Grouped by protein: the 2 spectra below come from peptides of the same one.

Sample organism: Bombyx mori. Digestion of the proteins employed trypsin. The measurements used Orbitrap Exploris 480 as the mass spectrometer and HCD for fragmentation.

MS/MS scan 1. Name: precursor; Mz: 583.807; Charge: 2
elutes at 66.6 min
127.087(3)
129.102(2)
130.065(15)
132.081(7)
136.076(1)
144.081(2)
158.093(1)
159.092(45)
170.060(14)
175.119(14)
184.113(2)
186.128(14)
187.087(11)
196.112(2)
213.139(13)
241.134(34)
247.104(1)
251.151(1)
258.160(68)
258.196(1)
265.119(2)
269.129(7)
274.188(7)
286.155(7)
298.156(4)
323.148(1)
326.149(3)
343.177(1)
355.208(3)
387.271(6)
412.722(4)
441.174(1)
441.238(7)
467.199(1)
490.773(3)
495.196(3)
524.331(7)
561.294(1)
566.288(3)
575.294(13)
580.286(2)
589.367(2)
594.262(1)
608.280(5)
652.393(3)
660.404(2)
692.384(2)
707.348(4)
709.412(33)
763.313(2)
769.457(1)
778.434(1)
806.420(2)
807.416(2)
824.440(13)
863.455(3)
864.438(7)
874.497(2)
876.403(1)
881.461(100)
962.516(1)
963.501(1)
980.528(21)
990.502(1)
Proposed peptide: WVGNGEHIVR
Estimated confidence: 0.99
Alternative assignments: none in contention
Annotation:
- y1-NH3, 158.093
- imm. W, 159.092
- y1, 175.119
- int. HI, 251.151
- a2, 258.160
- y2, 274.188
- b2, 286.155
- b3, 343.177
- y3, 387.271
- y7(2+), 412.722
- y8(2+), 441.238
- y9(2+), 490.773
- y4, 524.331
- parent-NH3(2+), 575.294
- y6-H2O, 692.384
- b7-NH3, 763.313
- y7-H2O, 806.420
- y7-NH3, 807.416
- y7, 824.440
- y8-H2O, 863.455
- y8-NH3, 864.438
- b8-NH3, 876.403
- y8, 881.461
- y9-H2O, 962.516
- y9-NH3, 963.501
- y9, 980.528

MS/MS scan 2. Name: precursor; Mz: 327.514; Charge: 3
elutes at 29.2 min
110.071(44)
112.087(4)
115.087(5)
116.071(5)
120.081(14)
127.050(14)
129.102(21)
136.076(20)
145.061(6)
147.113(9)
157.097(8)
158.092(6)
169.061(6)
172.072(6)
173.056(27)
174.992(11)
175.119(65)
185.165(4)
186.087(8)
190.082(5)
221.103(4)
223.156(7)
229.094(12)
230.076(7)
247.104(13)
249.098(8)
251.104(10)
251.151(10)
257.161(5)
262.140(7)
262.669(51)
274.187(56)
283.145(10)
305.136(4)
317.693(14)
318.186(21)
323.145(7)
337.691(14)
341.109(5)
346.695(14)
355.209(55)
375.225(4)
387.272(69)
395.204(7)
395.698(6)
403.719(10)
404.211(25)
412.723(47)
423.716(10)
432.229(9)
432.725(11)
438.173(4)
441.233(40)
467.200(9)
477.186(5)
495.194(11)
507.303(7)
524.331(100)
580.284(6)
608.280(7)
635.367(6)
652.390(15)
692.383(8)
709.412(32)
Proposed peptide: VGNGEHIVR
Estimated confidence: 0.99
Alternative assignments: none in contention
Annotation:
- imm. H, 110.071
- imm. R-NH3, 112.087
- a2, 129.102
- b2, 157.097
- y1-NH3, 158.092
- int. GN, 172.072
- y1, 175.119
- int. HI-CO, 223.156
- int. GNG, 229.094
- int. HI, 251.151
- y2-NH3, 257.161
- y4(2+), 262.669
- y2, 274.187
- y5-H2O(2+), 318.186
- y6-H2O(2+), 346.695
- y3, 387.272
- y7-NH3(2+), 404.211
- y7(2+), 412.723
- y8-H2O(2+), 432.229
- y8-NH3(2+), 432.725
- int. NGEH, 438.173
- y8(2+), 441.233
- y4-NH3, 507.303
- y4, 524.331
- y5-H2O, 635.367
- y6-H2O, 692.383

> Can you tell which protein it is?
Uncharacterized protein (A0A8R1WFA7).

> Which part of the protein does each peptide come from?
WVGNGEHIVR (85-94), VGNGEHIVR (86-94).

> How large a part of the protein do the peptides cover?
Of 264 residues, they cover 10 (4%).